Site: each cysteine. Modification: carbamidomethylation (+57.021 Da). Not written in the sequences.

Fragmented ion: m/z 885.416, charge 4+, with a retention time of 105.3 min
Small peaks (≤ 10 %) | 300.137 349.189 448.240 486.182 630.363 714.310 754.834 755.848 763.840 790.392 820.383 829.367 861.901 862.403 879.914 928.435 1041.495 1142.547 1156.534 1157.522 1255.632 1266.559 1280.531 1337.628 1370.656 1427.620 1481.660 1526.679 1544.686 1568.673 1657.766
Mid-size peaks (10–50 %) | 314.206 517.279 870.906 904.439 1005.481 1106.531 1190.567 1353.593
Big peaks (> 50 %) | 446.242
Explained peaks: y4 446.242, y5 517.279, b3 314.206, b16-H2O 2+ 870.906, y9 1005.481, y10 1106.531, y8 904.439, y12 1353.593, internal APM 300.137, y7 790.392, y11 1266.559, y15 1568.673, y6 630.363, b12 1370.656, b11 1255.632, y3 349.189, b10 1142.547, b15-H2O 2+ 820.383, y14 1481.660, b16 2+ 879.914, b15 1657.766
What it could be:
1. TIVFN[Deamidated]TNHDVLDGTETVISGASCTTNCLAPMAK (confidence 50%)
2. TIVFNTN[Deamidated]HDVLDGTETVISGASCTTNCLAPMAK (confidence 45%)
The peaks do not settle the modification site.
Taxon: Streptococcus mutans

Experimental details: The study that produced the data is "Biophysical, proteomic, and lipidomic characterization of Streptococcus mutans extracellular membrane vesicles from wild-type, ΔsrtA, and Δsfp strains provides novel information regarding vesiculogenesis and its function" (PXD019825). The sample under study is from Streptococcus mutans serotype C. The enzyme used for digestion was trypsin. Acquisition was done on Q Exactive HF.